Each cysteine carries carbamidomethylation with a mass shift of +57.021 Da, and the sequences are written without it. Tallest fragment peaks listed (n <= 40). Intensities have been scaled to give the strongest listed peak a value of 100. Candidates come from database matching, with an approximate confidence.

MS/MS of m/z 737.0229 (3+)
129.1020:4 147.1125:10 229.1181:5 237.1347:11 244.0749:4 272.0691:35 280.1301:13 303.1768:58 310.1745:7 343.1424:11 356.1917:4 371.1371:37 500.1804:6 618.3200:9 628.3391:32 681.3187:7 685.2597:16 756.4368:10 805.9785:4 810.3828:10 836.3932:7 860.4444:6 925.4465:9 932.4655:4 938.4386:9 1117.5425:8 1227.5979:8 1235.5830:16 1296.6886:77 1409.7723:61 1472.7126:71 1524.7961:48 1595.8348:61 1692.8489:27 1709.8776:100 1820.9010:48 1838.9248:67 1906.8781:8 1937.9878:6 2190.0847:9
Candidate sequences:
1. [Gln->pyro-Glu]-QCVENADLPEGEKKPIDQR - near certain
Calculated monoisotopic mass: 2208.0481 Da; Precursor error: -0.6 ppm; Share of listed intensity explained: 76%; Bonds covered: 10 of 18; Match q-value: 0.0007; Protein: 26S proteasome non-ATPase regulatory subunit 1 (PSMD1, Q99460)
Fragment matches: 229.1181 int VE | 244.0749 a2 | 272.0691 b2 | 303.1768 y2 | 343.1424 a3 | 371.1371 b3 | 500.1804 b4 | 628.3391 y5 | 685.2597 b6 | 756.4368 y6 | 1296.6886 y11 | 1409.7723 y12 | 1524.7961 y13 | 1595.8348 y14 | 1692.8489 y15-NH3 | 1709.8776 y15 | 1820.9010 y16-H2O | 1838.9248 y16 | 1906.8781 b17 | 1937.9878 y17

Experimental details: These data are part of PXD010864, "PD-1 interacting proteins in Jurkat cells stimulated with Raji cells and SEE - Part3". Sample from Homo sapiens. Proteins were proteolysed with trypsin. Note that the instrument was Orbitrap Fusion Lumos. Multiply charged fragments may be listed at their singly charged m/z, since the data were charge-deconvoluted.